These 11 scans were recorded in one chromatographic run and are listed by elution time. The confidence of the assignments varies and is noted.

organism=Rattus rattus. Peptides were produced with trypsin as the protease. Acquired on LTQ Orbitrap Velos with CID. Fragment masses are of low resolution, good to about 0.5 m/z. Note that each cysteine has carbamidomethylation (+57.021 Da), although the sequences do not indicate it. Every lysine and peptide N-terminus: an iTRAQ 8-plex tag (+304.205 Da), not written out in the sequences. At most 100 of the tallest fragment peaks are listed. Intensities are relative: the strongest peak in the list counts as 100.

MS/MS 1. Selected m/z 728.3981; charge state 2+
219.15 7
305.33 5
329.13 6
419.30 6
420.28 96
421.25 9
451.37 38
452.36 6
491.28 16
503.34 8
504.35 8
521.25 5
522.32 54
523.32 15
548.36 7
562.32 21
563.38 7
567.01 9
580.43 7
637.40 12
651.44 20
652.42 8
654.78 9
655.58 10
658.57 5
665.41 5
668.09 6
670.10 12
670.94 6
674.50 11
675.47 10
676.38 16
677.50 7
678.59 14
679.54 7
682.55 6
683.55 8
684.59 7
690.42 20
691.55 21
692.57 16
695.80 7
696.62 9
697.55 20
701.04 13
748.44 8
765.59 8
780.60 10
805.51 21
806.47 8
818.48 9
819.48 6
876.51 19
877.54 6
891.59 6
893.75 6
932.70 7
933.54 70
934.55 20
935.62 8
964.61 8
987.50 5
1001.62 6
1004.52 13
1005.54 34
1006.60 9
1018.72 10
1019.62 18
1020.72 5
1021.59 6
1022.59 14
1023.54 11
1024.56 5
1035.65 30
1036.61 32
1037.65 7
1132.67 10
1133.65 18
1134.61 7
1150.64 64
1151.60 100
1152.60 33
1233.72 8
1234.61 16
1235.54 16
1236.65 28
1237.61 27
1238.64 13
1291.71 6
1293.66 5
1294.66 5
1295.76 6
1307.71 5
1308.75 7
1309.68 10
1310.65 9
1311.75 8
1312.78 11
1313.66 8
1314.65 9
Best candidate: DAAQ[Deamidated]QDAK
Confidence: 40%
Not ruled out: DAAQQDAK selected as M+1 (prob. 30%); DAAQQ[Deamidated]DAK (prob. 20%)
Labelled peaks (first sequence): 420.28 b1+, 522.32 y2+, 451.37 y1+, 1005.54 b7+, 1036.61 y7+, 562.32 b3+, 691.55 b4+, 876.51 y5-H2O+, 1019.62 y7-NH3+, 491.28 b2+, 523.32 y2+ iso1, 637.40 y3+, 421.25 b1+ iso1, 1006.60 b7+ iso1, 748.44 y4-NH3+, 765.59 y4+, 563.38 b3+ iso1, 1037.65 y7+ iso1, 452.36 y1+ iso1, 819.48 b5+, 1020.72 y7-NH3+ iso1, 987.50 b7-H2O+

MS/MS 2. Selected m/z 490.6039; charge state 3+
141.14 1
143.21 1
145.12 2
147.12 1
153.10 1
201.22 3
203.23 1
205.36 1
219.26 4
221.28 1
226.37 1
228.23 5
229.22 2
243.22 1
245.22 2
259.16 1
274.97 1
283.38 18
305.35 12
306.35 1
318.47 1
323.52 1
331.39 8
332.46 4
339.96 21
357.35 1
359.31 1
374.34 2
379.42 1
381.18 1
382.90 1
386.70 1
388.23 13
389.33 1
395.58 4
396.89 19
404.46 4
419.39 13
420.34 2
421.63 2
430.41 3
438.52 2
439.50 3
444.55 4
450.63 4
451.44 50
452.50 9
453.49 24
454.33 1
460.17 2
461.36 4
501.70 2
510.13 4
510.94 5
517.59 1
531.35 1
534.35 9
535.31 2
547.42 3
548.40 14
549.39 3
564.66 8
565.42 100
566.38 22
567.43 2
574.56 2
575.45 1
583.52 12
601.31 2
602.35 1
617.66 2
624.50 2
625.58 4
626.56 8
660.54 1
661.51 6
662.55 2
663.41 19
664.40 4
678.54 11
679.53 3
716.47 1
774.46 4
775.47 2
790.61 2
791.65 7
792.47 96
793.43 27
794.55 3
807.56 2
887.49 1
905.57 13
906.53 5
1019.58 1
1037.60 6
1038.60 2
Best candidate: NDEELNK
Confidence: 80%
Not ruled out: anything else (prob. 20%)
Labelled peaks: 565.42 y2+, 792.47 b4+, 451.44 y1+, 793.43 b4+ iso1, 453.49 b5++, 566.38 y2+ iso1, 339.96 y3++, 396.89 b4++, 663.41 b3+, 283.38 y2++, 548.40 y2-NH3+, 905.57 b5+, 419.39 b1+, 678.54 y3+, 452.50 y1+ iso1, 534.35 b2+, 661.51 y3-NH3+, 906.53 b5+ iso1, 664.40 b3+ iso1, 774.46 b4-H2O+, 404.46 y4++, 547.42 y2-H2O+, 679.53 y3+ iso1, 549.39 y2-NH3+ iso1, 662.55 y3-NH3+ iso1, 807.56 y4+, 420.34 b1+ iso1, 535.31 b2+ iso1

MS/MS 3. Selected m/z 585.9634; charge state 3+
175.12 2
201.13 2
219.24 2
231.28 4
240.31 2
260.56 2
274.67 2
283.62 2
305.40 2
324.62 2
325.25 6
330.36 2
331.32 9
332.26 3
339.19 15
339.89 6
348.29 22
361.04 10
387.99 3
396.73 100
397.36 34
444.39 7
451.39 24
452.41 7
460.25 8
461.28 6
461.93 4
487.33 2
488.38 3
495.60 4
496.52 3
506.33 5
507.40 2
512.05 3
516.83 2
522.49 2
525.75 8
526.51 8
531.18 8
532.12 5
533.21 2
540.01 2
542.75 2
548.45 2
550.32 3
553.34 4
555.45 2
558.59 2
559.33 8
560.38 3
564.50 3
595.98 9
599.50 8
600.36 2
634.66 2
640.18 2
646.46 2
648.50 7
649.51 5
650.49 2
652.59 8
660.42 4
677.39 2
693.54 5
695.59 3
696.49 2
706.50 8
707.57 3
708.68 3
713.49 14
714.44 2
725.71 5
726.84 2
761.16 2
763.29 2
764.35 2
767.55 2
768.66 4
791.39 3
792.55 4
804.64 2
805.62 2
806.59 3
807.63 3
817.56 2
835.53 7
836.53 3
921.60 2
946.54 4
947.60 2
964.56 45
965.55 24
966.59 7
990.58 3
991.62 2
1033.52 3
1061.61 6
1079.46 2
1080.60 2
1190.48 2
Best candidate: RSEN[Deamidated]EEFVEVGR
Confidence: 99%
Labelled peaks: 396.73 b4++, 964.56 y8+, 965.55 y8+ iso1, 339.19 b3++, 713.49 b9++, 595.98 y10-H2O++, 331.32 y3+, 706.50 y6+, 599.50 b7++, 525.75 b6++, 559.33 y5+, 460.25 y4+, 835.53 y7+, 648.50 y11++, 792.55 b4+, 660.42 b3-NH3+, 836.53 y7+ iso1, 560.38 y5+ iso1, 707.57 y6+ iso1, 677.39 b3+, 548.45 b2+

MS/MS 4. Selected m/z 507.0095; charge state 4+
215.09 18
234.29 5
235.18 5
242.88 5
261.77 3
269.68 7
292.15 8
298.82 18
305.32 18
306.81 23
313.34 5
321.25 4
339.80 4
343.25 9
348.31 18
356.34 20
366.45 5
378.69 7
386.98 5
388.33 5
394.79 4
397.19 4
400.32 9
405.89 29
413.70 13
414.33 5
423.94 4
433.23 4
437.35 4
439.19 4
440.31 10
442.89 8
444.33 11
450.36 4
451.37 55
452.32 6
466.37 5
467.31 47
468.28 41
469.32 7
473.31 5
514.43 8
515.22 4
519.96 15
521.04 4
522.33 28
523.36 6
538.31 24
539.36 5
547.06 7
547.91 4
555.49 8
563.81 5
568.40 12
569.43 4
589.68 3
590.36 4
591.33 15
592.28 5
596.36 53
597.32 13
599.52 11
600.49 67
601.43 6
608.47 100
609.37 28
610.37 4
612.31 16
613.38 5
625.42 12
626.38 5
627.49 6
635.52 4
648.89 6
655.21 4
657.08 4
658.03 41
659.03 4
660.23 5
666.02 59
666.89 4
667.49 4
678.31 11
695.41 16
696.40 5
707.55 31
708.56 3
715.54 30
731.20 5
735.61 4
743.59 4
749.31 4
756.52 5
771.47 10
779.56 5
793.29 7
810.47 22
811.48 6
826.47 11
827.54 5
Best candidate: YQVDP[Oxidation]DACFSAK
Confidence: 70%
Not ruled out: anything else (prob. 30%)
Labelled peaks: 608.47 y8++, 666.02 y9++, 451.37 y1+, 596.36 b2+, 715.54 y10++, 522.33 y2+, 609.37 y3+, 810.47 b4+, 305.32 y3++, 695.41 b3+, 519.96 b6++, 597.32 b2+ iso1, 568.40 a2+, 440.31 a1+, 555.49 b7++, 452.32 y1+ iso1, 811.48 b4+ iso1, 523.36 y2+ iso1, 756.52 y4+, 696.40 b3+ iso1, 610.37 y3+ iso1

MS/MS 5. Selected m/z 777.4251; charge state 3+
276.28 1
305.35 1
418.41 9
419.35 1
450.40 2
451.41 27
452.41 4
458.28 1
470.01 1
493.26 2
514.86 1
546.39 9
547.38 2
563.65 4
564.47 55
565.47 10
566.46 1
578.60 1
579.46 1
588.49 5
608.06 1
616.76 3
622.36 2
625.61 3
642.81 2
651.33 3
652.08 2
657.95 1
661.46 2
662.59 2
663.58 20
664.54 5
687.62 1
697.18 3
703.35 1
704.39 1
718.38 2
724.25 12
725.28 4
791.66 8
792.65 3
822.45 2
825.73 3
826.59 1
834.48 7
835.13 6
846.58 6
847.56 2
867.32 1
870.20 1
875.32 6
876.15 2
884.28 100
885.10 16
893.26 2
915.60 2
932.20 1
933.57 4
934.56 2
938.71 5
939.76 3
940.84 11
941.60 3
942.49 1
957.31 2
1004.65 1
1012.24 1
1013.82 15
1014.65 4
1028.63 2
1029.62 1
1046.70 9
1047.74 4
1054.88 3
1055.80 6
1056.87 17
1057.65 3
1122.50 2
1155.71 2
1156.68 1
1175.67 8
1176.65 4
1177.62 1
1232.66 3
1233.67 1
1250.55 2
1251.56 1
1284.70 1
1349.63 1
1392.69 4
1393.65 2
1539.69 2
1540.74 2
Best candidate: IQN[Deamidated]GQSLEGCFQVIK
Confidence: 95%
Labelled peaks: 884.28 b13++, 564.47 y2+, 451.41 y1+, 663.58 y3+, 940.84 b14++, 565.47 y2+ iso1, 546.39 b2+, 418.41 b1+, 1046.70 b7+, 1175.67 b8+, 791.66 y4+, 834.48 b12++, 846.58 b5+, 938.71 y5+, 664.54 y3+ iso1, 588.49 b8++, 452.41 y1+ iso1, 1392.69 b10+, 1176.65 b8+ iso1, 933.57 b6+, 1047.74 b7+ iso1, 939.76 y5+ iso1, 1232.66 b9+, 792.65 y4+ iso1, 697.18 b10++, 847.56 b5+ iso1, 1393.65 b10+ iso1, 957.31 y14++, 661.46 b3+, 547.38 b2+ iso1, 1155.71 y7+, 934.56 b6+ iso1, 1233.67 b9+ iso1, 419.35 b1+ iso1, 1156.68 y7+ iso1

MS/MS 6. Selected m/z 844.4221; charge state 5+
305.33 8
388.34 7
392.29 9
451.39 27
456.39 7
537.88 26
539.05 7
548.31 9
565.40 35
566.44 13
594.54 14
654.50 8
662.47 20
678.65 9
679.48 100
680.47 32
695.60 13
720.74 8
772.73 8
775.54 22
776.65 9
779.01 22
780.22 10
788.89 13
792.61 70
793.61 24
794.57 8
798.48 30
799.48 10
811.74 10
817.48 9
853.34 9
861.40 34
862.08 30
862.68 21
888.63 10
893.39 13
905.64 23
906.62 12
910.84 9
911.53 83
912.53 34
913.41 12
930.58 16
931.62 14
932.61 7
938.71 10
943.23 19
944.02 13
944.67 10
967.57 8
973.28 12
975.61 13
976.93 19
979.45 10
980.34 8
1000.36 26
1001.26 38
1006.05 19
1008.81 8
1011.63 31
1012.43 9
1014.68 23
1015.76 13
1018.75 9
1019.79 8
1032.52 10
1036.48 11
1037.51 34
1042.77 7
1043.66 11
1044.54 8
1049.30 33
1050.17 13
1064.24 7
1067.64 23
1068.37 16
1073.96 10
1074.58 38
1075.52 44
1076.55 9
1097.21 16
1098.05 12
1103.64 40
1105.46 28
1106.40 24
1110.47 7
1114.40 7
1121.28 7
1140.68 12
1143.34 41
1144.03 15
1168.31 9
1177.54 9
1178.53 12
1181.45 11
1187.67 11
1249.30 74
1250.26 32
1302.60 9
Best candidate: SM[Oxidation]DSGIYLDSSYKM[Dioxidation]DYPEMGLCIIINNK
Confidence: 55%
Not ruled out: SM[Oxidation]DSGIYLDSSYKMDYPEM[Dioxidation]GLCIIINNK (prob. 30%); anything else (prob. 15%)
Labelled peaks (first sequence): 679.48 y3+, 911.53 b6+, 792.61 y4+, 1103.64 y22+++, 1074.58 b7+, 565.40 y2+, 912.53 b6+ iso1, 1049.30 y21+++, 680.47 y3+ iso1, 1011.63 y20+++, 798.48 b5+, 451.39 y1+, 793.61 y4+ iso1, 905.64 y5+, 775.54 y4-NH3+, 662.47 y3-NH3+, 566.44 y2+ iso1, 906.62 y5+ iso1, 1187.67 b8+, 888.63 y5-NH3+, 799.48 b5+ iso1, 1018.75 y6+, 776.65 y4-NH3+ iso1, 1302.60 b9+, 392.29 b1+, 654.50 b3+, 456.39 b6++

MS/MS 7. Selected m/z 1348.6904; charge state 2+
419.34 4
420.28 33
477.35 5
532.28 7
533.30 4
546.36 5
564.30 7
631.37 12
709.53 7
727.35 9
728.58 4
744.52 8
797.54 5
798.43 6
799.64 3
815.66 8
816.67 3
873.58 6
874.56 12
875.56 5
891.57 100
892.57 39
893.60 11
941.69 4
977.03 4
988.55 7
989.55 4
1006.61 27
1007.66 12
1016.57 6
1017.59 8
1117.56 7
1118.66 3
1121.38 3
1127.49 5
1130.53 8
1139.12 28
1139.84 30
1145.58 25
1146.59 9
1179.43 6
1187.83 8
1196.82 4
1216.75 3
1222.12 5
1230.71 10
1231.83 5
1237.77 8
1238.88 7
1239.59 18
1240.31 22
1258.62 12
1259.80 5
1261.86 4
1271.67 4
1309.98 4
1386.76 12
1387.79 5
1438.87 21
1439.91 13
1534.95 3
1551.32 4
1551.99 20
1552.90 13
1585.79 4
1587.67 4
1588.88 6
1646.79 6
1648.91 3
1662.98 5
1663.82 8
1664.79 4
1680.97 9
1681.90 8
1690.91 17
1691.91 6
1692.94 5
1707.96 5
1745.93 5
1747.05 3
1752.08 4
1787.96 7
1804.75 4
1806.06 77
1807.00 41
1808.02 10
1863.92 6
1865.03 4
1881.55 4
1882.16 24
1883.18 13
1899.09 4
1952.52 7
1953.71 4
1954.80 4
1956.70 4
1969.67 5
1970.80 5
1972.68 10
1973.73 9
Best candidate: DGSYAW[Dioxidation]EIKDFLVNQDR
Confidence: 90%
Labelled peaks: 891.57 y7+, 1806.06 b10+, 1807.00 b10+ iso1, 892.57 y7+ iso1, 420.28 b1+, 1139.12 y16++, 1006.61 y8+, 1145.58 b7+, 1438.87 y9+, 1551.99 y10+, 1690.91 b9+, 1439.91 y9+ iso1, 1552.90 y10+ iso1, 1258.62 b8+, 1007.66 y8+ iso1, 874.56 y7-NH3+, 631.37 y5+, 1230.71 a8+, 1146.59 b7+ iso1, 727.35 b4+, 1680.97 y11+, 744.52 y6+, 1681.90 y11+ iso1, 564.30 b3+, 1117.56 a7+, 532.28 y4+, 1787.96 b10-H2O+, 709.53 b4-H2O+, 798.43 b5+, 1691.91 b9+ iso1, 873.58 y7-H2O+, 1016.57 b6+, 1127.49 b7-H2O+, 1259.80 b8+ iso1, 875.56 y7-NH3+ iso1, 546.36 b3-H2O+, 477.35 b2+, 1899.09 y12+, 1534.95 y10-NH3+

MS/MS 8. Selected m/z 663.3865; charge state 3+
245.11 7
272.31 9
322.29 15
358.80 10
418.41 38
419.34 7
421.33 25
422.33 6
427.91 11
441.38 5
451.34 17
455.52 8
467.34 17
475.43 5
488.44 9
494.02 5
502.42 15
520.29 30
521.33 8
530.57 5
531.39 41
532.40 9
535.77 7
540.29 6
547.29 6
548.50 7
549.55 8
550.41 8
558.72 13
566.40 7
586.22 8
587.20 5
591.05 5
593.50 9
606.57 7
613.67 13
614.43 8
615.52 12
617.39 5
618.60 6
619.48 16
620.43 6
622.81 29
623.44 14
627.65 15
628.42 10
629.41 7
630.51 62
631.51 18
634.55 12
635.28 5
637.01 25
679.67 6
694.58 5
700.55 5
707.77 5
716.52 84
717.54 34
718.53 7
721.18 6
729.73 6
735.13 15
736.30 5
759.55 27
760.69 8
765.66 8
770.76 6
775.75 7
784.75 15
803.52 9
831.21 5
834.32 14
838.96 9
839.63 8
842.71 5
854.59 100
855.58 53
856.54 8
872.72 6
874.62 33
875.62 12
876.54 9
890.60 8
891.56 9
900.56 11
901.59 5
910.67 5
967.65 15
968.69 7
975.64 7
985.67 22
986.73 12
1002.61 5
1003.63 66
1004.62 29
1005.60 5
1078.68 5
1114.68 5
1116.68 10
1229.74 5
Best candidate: ILVEDELS[Dehydrated]SPVVVFR
Confidence: 85%
Not ruled out: anything else (prob. 15%)
Labelled peaks: 716.52 y6+, 1003.63 b6+, 630.51 b3+, 531.39 b2+, 418.41 b1+, 717.54 y6+ iso1, 874.62 b5+, 520.29 y4+, 1004.62 b6+ iso1, 759.55 b4+, 421.33 y3+, 637.01 b9++, 985.67 y9+, 631.51 b3+ iso1, 619.48 y5+, 967.65 y9-H2O+, 784.75 b12++, 735.13 b11++, 502.42 y4-H2O+ or b6++, 322.29 y2+, 834.32 b13++, 986.73 y9+ iso1, 615.52 y11++, 875.62 b5+ iso1, 358.80 y6++, 1116.68 b7+, 532.40 b2+ iso1, 593.50 b8++, 803.52 y7+, 760.69 b4+ iso1, 521.33 y4+ iso1, 968.69 y9-H2O+ iso1, 419.34 b1+ iso1, 975.64 a6+, 422.33 y3+ iso1, 620.43 y5+ iso1, 1114.68 y10+, 1229.74 y11+

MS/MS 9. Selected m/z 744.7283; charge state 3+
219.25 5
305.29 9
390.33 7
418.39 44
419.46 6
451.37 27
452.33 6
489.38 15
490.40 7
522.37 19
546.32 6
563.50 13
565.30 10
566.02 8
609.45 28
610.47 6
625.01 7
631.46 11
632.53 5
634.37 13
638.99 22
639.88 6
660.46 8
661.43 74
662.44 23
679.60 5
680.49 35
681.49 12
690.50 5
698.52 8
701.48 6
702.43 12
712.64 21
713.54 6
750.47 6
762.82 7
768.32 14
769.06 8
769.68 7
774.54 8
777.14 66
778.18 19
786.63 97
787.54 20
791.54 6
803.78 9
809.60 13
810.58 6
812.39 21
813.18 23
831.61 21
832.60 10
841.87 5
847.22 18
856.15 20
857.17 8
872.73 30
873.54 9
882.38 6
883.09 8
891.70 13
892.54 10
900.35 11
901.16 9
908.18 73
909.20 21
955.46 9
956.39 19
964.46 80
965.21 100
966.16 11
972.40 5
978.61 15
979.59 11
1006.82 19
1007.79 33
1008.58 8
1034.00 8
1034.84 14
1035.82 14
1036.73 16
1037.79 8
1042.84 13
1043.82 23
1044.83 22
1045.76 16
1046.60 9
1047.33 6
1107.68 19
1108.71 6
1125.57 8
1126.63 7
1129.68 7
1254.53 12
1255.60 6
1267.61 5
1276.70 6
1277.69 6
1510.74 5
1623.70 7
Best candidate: unknown

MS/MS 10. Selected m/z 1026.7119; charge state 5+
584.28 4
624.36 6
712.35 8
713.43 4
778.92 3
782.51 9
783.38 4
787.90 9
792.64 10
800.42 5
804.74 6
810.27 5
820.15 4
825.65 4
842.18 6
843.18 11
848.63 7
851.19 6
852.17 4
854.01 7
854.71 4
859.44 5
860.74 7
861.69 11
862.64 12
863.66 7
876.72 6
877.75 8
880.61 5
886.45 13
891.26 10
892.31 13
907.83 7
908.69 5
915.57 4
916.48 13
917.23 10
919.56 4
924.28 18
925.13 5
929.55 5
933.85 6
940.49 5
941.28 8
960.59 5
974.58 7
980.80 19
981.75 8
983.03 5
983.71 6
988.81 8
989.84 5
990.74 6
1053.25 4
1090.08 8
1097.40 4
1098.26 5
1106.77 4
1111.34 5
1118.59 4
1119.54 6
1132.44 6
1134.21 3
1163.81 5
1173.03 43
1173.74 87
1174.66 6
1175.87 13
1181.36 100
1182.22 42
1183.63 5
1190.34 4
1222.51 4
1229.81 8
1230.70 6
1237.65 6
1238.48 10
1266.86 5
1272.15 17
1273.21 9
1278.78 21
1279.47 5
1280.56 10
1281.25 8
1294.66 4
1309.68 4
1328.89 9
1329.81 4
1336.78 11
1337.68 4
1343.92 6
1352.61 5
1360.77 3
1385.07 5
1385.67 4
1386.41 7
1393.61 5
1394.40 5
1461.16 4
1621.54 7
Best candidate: GFDPSSPVLHELTFQAM[Dioxidation]SYDLLPIENDVYKYETSGIGEAR
Confidence: 35%
Not ruled out: anything else (prob. 65%)
Labelled peaks: 1173.03 y18++, 980.80 b15++, 916.48 b14++, 843.18 b13++, 1336.78 b21++, 1280.56 b20++, 792.64 b12++, 1229.81 y19++, 624.36 b3+, 919.56 y9+, 584.28 y6-H2O+

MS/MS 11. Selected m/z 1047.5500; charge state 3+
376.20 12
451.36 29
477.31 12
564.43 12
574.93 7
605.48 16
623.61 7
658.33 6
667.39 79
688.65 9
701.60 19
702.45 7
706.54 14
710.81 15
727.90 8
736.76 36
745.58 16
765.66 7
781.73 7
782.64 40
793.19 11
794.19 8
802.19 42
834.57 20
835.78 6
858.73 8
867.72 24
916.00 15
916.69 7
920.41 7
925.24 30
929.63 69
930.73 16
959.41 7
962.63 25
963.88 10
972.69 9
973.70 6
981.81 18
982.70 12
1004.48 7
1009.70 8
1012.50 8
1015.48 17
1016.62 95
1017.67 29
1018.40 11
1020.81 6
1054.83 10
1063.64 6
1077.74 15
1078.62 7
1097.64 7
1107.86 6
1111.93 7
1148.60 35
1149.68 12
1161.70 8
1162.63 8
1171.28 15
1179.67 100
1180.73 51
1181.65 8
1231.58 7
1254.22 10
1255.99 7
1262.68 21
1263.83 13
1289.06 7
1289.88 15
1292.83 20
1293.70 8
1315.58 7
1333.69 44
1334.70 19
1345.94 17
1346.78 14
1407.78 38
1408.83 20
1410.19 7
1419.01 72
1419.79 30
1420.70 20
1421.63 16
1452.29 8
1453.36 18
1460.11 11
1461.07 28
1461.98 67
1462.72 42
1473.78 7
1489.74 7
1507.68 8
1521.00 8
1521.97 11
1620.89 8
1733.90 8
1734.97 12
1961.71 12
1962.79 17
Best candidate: ATGATQQDANASSLLDIYSFW[Dioxidation]LK
Confidence: 90%
Labelled peaks: 1179.67 y6+, 1016.62 y5+, 667.39 b11++, 929.63 y4+, 1180.73 y6+ iso1, 1333.69 b11+, 802.19 b14-H2O++, 782.64 y3+, 1407.78 y8+, 1148.60 b9+, 925.24 b16++, 1017.67 y5+ iso1, 451.36 y1+, 962.63 b7+, 867.72 b15++, 1262.68 b10+, 834.57 b6+, 1408.83 y8+ iso1, 1292.83 y7+, 1334.70 b11+ iso1, 981.81 b17++, 1345.94 b22++, 930.73 y4+ iso1, 605.48 b4+, 745.58 b13-H2O++, 916.00 b16-H2O++, 1171.28 b20-H2O++, 710.81 b12++, 1077.74 b8+, 706.54 b5+, 1263.83 b10+ iso1, 564.43 y2+, 1149.68 b9+ iso1, 477.31 b2+, 376.20 b1+, 972.69 b17-H2O++, 858.73 b15-H2O++, 1521.00 y9+, 1620.89 b14+, 1162.63 y6-NH3+, 1733.90 b15+, 1161.70 y6-H2O+, 1507.68 b13+, 1293.70 y7+ iso1, 1097.64 b19-H2O++, 1078.62 b8+ iso1, 1489.74 b13-H2O+, 1289.06 b21++, 574.93 b9++, 658.33 b11-H2O++